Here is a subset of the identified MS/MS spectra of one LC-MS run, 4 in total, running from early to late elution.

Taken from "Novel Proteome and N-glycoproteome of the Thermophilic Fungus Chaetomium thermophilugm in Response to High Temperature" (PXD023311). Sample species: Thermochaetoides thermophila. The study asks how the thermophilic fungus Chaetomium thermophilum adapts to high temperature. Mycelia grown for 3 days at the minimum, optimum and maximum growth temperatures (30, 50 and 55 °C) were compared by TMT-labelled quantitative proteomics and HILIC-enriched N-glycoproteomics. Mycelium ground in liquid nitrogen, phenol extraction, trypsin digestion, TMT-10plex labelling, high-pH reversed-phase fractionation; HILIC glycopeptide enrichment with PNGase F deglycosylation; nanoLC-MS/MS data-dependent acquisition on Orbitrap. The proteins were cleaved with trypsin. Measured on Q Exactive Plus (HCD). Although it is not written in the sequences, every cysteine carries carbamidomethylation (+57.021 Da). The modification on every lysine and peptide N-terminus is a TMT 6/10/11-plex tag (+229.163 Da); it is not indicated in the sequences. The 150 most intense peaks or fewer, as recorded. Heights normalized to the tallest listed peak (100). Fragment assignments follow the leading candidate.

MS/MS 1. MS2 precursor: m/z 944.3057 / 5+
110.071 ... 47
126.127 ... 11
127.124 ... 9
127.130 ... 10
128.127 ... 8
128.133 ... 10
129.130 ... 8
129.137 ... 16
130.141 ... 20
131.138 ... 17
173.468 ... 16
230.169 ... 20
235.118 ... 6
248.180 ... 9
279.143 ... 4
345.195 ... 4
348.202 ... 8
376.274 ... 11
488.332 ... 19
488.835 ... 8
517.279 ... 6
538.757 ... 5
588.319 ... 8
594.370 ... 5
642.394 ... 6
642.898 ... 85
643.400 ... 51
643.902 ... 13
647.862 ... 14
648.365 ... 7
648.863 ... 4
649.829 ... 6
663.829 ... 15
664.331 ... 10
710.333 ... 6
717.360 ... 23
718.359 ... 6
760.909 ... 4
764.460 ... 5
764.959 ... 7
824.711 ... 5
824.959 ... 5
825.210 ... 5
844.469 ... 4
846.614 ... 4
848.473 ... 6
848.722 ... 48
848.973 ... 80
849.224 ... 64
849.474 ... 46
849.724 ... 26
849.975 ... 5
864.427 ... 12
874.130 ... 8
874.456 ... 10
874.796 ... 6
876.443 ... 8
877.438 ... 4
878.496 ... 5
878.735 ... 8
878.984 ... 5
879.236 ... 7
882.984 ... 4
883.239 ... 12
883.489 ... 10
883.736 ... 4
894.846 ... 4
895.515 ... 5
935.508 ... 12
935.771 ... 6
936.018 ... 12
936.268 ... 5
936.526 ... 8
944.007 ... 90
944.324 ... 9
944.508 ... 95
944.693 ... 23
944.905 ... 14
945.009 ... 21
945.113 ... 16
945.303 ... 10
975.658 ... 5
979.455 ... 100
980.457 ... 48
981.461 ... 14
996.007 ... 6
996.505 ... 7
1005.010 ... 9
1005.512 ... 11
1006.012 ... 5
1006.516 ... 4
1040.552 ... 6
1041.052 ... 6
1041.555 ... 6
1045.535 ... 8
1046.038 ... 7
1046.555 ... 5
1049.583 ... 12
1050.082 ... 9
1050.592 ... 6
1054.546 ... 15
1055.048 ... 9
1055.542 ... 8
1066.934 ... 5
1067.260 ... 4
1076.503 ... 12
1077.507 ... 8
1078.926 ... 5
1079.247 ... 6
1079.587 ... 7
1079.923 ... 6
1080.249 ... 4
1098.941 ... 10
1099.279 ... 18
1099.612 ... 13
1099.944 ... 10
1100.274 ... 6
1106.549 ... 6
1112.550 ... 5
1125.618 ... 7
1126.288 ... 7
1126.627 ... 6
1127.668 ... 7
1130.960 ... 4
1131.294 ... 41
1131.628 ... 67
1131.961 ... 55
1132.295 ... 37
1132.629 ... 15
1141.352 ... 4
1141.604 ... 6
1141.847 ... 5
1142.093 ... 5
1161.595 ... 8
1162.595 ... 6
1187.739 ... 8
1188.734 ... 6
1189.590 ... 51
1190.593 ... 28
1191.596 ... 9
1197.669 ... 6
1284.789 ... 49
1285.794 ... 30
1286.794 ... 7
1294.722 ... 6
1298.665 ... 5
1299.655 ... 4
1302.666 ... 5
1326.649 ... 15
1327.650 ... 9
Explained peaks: 376.274: y1 +K, 846.614: y3 +LK, 975.658: y4 +E, 488.332: y4++, 1187.739: y6 +PD, 594.370: y6++, 1284.789: y7 +P, 642.898: y7++, 764.460: y10++ +GSV, 1049.583: y15++, 894.846: y18+++ +NLK, 1098.941: y24+++, 1131.294: y25+++ +P, 345.195: b1 +D, 517.279: b3 +AT, 588.319: b4 +A, 717.360: b5 +E, 864.427: b6 +F, 979.455: b7 +D, 1076.503: b8 +P, 1189.590: b9 +I, 1326.649: b10 +H, 663.829: b10++, 874.130: b20+++, 1161.595: a9, 235.118: int. HP, 348.202: int. PIH, 110.071: imm H, 230.169: whole tag, 126.127: reporter ion, 127.124: reporter ion, 127.130: reporter ion, 128.127: reporter ion, 128.133: reporter ion, 129.130: reporter ion, 129.137: reporter ion, 130.141: reporter ion, 131.138: reporter ion, 488.835: y4++ isotope, 643.400: y7++ isotope, 643.902: y7++ 2nd isotope, 664.331: b10++ isotope, 718.359: b5 isotope, 764.959: y10++ isotope, 980.457: b7 isotope, 981.461: b7 2nd isotope, 1050.082: y15++ isotope, 1050.592: y15++ 2nd isotope, 1077.507: b8 isotope, 1099.279: y24+++ isotope, 1099.612: y24+++ 2nd isotope, 1099.944: y24+++ 3rd isotope, 1131.628: y25+++ isotope, 1131.961: y25+++ 2nd isotope, 1132.295: y25+++ 3rd isotope, 1162.595: a9 isotope, 1188.734: y6 isotope, 1190.593: b9 isotope, 1191.596: b9 2nd isotope, 1285.794: y7 isotope, 1286.794: y7 2nd isotope, 1327.650: b10 isotope
Peptide: DATAEFDPIHPPGTLEDNLKPEACLGSVPPDELKK
Est. probability: 0.99
Competing matches: none
Mass error: -4.5 ppm
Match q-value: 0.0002
Order not shown by the fragments: A2-T3, P12-D17, N18-K20, P21-L25, G26-V28, P30-D31, L33-K34

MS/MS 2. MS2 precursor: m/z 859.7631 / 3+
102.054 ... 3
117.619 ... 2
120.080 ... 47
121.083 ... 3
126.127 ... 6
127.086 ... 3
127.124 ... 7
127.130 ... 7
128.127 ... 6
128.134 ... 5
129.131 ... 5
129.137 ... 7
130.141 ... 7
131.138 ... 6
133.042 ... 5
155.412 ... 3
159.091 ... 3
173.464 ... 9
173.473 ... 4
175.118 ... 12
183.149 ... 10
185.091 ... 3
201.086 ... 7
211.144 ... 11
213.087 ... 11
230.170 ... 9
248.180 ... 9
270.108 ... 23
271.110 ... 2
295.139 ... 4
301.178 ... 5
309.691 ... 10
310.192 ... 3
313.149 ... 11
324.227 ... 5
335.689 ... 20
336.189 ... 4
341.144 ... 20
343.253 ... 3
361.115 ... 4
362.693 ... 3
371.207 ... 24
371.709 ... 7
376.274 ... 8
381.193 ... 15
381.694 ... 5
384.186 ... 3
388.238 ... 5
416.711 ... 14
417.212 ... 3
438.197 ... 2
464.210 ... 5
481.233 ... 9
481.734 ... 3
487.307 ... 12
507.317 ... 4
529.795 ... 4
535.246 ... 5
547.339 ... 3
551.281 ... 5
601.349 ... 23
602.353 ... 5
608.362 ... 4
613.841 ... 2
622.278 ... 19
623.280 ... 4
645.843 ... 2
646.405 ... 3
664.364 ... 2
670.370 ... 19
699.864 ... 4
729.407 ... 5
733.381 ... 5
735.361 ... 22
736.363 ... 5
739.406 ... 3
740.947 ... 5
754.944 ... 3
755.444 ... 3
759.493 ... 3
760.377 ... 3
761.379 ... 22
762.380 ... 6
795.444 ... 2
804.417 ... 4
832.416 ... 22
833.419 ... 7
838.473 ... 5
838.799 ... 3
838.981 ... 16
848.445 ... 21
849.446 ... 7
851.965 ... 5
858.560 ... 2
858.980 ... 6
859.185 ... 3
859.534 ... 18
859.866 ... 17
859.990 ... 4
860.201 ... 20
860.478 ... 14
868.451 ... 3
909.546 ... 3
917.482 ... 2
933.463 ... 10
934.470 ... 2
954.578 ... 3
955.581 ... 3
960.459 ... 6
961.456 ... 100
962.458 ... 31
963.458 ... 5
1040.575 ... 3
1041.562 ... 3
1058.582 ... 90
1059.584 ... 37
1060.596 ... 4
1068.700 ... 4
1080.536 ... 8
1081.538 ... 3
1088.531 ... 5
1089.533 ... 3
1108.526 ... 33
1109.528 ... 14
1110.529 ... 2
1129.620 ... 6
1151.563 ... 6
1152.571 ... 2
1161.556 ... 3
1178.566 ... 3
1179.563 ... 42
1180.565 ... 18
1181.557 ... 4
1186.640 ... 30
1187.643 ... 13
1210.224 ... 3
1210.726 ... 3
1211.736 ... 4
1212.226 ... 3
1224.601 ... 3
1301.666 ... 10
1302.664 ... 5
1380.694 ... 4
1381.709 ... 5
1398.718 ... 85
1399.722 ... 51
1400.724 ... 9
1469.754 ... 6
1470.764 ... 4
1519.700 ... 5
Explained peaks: 175.118: y1 +R, 464.210: y4 +SSD, 535.246: y5 +A, 622.278: y6 +S, 735.361: y7 +L, 848.445: y8 +I, 1058.582: y10 +PI, 529.795: y10++, 1129.620: y11 +A, 1186.640: y12 +G, 1301.666: y13 +D, 1398.718: y14 +P, 699.864: y14++, 1469.754: y15 +A, 388.238: b2 +GT, 487.307: b3 +V, 601.349: b4 +N, 761.379: b5 +C, 832.416: b6 +A, 961.456: b7 +E, 1108.526: b8 +F, 1179.563: b9 +A, 1519.700: b13, 1040.575: y10-H2O, 1041.562: y10-NH3, 1161.556: b9-H2O, 733.381: a5, 804.417: a6, 933.463: a7, 1080.536: a8, 1151.563: a9, 183.149: int. PI-CO, 185.091: int. PD-CO, 201.086: int. AE, 211.144: int. PI, 213.087: int. PD, 270.108: int. PDG, 324.227: int. PII, 341.144: int. APDG, 361.115: int. CAE, 438.197: int. PDGAP, 551.281: int. PDGAPI, 102.054: imm E, 120.080: imm F, 133.042: imm C(cam), 230.170: whole tag, 126.127: reporter ion, 127.124: reporter ion, 127.130: reporter ion, 128.127: reporter ion, 128.134: reporter ion, 129.131: reporter ion, 129.137: reporter ion, 130.141: reporter ion, 131.138: reporter ion, 121.083: imm F isotope, 271.110: int. PDG isotope, 602.353: b4 isotope, 623.280: y6 isotope, 736.363: y7 isotope, 762.380: b5 isotope, 833.419: b6 isotope, 849.446: y8 isotope, 934.470: a7 isotope, 962.458: b7 isotope, 963.458: b7 2nd isotope, 1059.584: y10 isotope, 1060.596: y10 2nd isotope, 1081.538: a8 isotope, 1109.528: b8 isotope, 1110.529: b8 2nd isotope, 1152.571: a9 isotope, 1180.565: b9 isotope, 1187.643: y12 isotope, 1302.664: y13 isotope, 1399.722: y14 isotope, 1400.724: y14 2nd isotope, 1470.764: y15 isotope
Peptide: GTVNCAEFAPDGAPIILSASSDR
Est. probability: 0.99
Competing matches: none
Mass error: -2.7 ppm
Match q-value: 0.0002
Order not shown by the fragments: G1-T2, P14-I15, S20-D22

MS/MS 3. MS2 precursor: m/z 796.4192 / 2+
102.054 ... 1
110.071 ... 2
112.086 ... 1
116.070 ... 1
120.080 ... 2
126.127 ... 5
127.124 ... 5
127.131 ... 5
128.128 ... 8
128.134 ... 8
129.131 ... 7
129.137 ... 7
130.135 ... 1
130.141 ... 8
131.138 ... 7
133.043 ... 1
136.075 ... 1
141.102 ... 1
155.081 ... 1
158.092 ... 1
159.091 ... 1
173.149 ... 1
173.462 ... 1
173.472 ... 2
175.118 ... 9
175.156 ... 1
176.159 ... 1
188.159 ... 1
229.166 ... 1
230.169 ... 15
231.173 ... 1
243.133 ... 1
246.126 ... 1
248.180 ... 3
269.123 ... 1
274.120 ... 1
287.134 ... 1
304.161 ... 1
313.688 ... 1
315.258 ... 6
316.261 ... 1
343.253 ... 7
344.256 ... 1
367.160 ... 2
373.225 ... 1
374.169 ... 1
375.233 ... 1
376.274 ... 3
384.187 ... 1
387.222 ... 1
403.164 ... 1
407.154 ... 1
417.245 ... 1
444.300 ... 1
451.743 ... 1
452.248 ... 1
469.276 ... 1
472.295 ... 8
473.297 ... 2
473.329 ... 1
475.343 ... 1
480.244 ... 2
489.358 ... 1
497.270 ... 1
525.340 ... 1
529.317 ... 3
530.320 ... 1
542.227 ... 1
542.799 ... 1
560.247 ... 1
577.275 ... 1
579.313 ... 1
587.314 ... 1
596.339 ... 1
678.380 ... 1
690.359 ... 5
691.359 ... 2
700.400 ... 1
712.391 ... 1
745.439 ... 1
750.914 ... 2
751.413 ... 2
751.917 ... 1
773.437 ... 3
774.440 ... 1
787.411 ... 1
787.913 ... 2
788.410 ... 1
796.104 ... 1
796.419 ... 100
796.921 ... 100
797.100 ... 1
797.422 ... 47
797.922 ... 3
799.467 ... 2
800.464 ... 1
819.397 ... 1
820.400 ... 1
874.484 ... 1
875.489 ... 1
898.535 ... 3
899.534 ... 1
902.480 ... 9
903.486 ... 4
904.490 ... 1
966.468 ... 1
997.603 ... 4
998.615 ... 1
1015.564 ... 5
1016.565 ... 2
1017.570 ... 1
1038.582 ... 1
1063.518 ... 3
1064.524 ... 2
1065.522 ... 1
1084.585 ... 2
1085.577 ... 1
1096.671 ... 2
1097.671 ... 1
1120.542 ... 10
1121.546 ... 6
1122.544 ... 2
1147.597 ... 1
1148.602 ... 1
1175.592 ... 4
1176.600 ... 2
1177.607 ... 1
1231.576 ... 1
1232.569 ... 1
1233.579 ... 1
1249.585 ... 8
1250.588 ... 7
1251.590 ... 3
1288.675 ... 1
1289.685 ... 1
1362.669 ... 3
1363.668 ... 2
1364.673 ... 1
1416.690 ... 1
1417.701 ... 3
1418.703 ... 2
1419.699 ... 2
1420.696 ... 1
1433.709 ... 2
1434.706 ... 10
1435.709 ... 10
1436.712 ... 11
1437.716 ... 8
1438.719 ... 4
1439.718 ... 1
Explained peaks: 175.118: y1 +R, 304.161: y2 +E, 417.245: y3 +I, 577.275: y4 +C, 690.359: y5 +L, 819.397: y6 +E, 966.468: y7 +F, 1063.518: y8 +P, 1120.542: y9 +G, 1249.585: y10 +E, 343.253: b1 +I, 472.295: b2 +E, 529.317: b3 +G, 773.437: b5 +PF, 902.480: b6 +E, 1015.564: b7 +L, 1175.592: b8 +C, 1288.675: b9 +I, 158.092: y1-NH3, 287.134: y2-NH3, 560.247: y4-NH3, 1231.576: y10-H2O, 315.258: a1, 444.300: a2, 745.439: a5, 874.484: a6, 1147.597: a8, 787.411: parent-H2O++, 787.913: parent-NH3++, 796.419: parent++, 155.081: int. GP, 243.133: int. EL, 246.126: int. LC-CO, 274.120: int. LC, 374.169: int. PFE, 403.164: int. ELC, 102.054: imm E, 112.086: imm R-NH3, 120.080: imm F, 133.043: imm C(cam), 230.169: whole tag, 126.127: reporter ion, 127.124: reporter ion, 127.131: reporter ion, 128.128: reporter ion, 128.134: reporter ion, 129.131: reporter ion, 129.137: reporter ion, 130.135: reporter ion, 130.141: reporter ion, 131.138: reporter ion, 231.173: whole tag isotope, 316.261: a1 isotope, 344.256: b1 isotope, 473.297: b2 isotope, 530.320: b3 isotope, 691.359: y5 isotope, 774.440: b5 isotope, 788.410: parent-NH3++ isotope, 796.921: parent++ isotope, 797.422: parent++ 2nd isotope, 797.922: parent++ 3rd isotope, 820.400: y6 isotope, 875.489: a6 isotope, 903.486: b6 isotope, 904.490: b6 2nd isotope, 1016.565: b7 isotope, 1017.570: b7 2nd isotope, 1064.524: y8 isotope, 1065.522: y8 2nd isotope, 1121.546: y9 isotope, 1122.544: y9 2nd isotope, 1148.602: a8 isotope, 1176.600: b8 isotope, 1177.607: b8 2nd isotope, 1232.569: y10-H2O isotope, 1233.579: y10-H2O 2nd isotope, 1250.588: y10 isotope, 1251.590: y10 2nd isotope, 1289.685: b9 isotope
Peptide: IEGPFELCIER
Est. probability: 0.99
Competing matches: none
Mass error: -2.5 ppm
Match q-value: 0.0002
Order not shown by the fragments: none

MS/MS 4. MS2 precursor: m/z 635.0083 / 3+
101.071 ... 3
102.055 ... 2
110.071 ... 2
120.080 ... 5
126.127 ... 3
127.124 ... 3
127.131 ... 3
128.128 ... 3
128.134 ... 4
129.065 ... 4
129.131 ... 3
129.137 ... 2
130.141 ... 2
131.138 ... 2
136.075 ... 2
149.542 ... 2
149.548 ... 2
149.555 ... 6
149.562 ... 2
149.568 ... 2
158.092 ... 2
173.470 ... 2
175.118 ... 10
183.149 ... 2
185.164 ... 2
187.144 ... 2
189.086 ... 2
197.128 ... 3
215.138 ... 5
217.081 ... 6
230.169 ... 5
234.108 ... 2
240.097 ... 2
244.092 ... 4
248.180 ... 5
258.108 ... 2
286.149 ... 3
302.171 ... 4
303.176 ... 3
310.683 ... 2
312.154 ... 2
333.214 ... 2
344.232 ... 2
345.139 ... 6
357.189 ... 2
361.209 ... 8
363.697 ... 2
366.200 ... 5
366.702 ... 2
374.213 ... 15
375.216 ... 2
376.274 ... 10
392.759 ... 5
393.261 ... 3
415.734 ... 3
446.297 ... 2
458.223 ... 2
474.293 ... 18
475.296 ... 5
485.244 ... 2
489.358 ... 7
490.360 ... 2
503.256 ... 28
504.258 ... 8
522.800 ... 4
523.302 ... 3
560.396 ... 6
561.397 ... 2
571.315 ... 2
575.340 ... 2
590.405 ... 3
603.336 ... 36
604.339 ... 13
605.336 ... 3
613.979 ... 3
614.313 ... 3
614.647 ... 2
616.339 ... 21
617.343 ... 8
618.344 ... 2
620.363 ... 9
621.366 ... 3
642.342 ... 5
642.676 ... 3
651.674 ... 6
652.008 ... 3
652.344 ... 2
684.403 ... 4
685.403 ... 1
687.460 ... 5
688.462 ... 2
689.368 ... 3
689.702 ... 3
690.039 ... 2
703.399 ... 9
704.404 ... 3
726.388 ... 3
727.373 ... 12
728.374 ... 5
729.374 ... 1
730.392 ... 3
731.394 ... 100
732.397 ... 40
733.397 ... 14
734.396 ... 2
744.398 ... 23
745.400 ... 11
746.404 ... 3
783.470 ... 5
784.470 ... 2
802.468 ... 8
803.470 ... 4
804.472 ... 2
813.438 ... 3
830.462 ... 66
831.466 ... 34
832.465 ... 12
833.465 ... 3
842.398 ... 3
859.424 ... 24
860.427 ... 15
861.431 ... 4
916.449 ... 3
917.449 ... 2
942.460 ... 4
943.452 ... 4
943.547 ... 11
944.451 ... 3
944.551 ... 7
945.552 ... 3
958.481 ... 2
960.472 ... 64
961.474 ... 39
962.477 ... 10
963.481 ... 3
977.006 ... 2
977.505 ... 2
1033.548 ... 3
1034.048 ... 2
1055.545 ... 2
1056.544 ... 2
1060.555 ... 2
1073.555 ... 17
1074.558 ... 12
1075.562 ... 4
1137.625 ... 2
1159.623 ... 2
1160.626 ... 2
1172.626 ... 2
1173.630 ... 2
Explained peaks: 175.118: y1 +R, 374.213: y3 +AQ, 503.256: y4 +E, 616.339: y5 +I, 744.398: y6 +Q, 859.424: y7 +D, 960.472: y8 +T, 1073.555: y9 +I, 1172.626: y10 +V, 361.209: b1 +M, 474.293: b2 +I, 603.336: b3 +E, 731.394: b4 +Q, 830.462: b5 +V, 943.547: b6 +I, 1159.623: b8 +TD, 158.092: y1-NH3, 286.149: y2-NH3, 357.189: y3-NH3, 485.244: y4-H2O, 726.388: y6-H2O, 727.373: y6-NH3, 363.697: y6-H2O++, 842.398: y7-NH3, 942.460: y8-H2O, 943.452: y8-NH3, 1055.545: y9-H2O, 813.438: b5-NH3, 333.214: a1, 446.297: a2, 575.340: a3, 703.399: a4, 802.468: a5, 187.144: int. IT-CO, 189.086: int. TD-CO, 197.128: int. IT-H2O, 215.138: int. IT, 217.081: int. TD, 240.097: int. EQ-H2O, 244.092: int. DQ, 258.108: int. EQ, 345.139: int. TDQ, 458.223: int. ITDQ, 101.071: imm Q, 102.055: imm E, 230.169: whole tag, 126.127: reporter ion, 127.124: reporter ion, 127.131: reporter ion, 128.128: reporter ion, 128.134: reporter ion, 129.131: reporter ion, 129.137: reporter ion, 130.141: reporter ion, 131.138: reporter ion, 375.216: y3 isotope, 475.296: b2 isotope, 504.258: y4 isotope, 604.339: b3 isotope, 605.336: b3 2nd isotope, 617.343: y5 isotope, 618.344: y5 2nd isotope, 704.404: a4 isotope, 728.374: y6-NH3 isotope, 729.374: y6-NH3 2nd isotope, 732.397: b4 isotope, 733.397: b4 2nd isotope, 734.396: b4 3rd isotope, 745.400: y6 isotope, 746.404: y6 2nd isotope, 803.470: a5 isotope, 804.472: a5 2nd isotope, 831.466: b5 isotope, 832.465: b5 2nd isotope, 833.465: b5 3rd isotope, 860.427: y7 isotope, 861.431: y7 2nd isotope, 944.451: y8-NH3 isotope, 944.551: b6 isotope, 945.552: b6 2nd isotope, 961.474: y8 isotope, 962.477: y8 2nd isotope, 963.481: y8 3rd isotope, 1056.544: y9-H2O isotope, 1074.558: y9 isotope, 1075.562: y9 2nd isotope, 1160.626: b8 isotope, 1173.630: y10 isotope
Peptide: MIEQVITDQIEAQR
Est. probability: 0.99
Competing matches: none
Mass error: -2.8 ppm
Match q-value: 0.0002
Order not shown by the fragments: A12-Q13
Apparently also in the isolation window: HFGLVPADAPPVAFDTLAIK (4+), giving 376.274: y1, 489.358: y2, 560.396: y3, 571.315: b3, 684.403: b4, 783.470: b5, 1137.625: b9